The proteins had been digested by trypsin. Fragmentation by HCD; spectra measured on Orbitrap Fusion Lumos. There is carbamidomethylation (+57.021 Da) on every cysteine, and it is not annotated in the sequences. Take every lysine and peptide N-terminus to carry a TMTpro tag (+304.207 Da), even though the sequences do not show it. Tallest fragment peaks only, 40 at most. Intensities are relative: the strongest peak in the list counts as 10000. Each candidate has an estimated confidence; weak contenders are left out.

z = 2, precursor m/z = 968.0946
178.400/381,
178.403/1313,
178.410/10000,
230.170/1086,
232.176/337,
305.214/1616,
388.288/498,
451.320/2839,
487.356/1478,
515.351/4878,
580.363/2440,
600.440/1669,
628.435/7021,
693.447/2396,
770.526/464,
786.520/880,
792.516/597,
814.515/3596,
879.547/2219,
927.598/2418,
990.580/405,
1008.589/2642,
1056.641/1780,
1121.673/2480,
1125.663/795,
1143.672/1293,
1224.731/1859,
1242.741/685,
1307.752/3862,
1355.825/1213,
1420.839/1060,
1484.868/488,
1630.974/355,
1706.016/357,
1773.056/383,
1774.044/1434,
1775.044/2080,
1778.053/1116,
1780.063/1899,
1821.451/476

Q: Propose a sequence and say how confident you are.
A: PLIWIESVIEK (almost certain)

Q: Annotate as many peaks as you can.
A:
m/z 628.435: b3
m/z 515.351: b2
m/z 1307.752: y8
m/z 814.515: b4
m/z 451.320: y1
m/z 1008.589: y6
m/z 1121.673: y7
m/z 580.363: y2
m/z 927.598: b5
m/z 693.447: y3
m/z 879.547: y5
m/z 1224.731: b8-H2O
m/z 1056.641: b6
m/z 600.440: a3
m/z 305.214: whole tag
m/z 487.356: a2
m/z 1143.672: b7
m/z 1355.825: b9
m/z 1420.839: y9
m/z 786.520: a4
m/z 1125.663: b7-H2O
m/z 1242.741: b8
m/z 792.516: y4
m/z 1484.868: b10
m/z 990.580: y6-H2O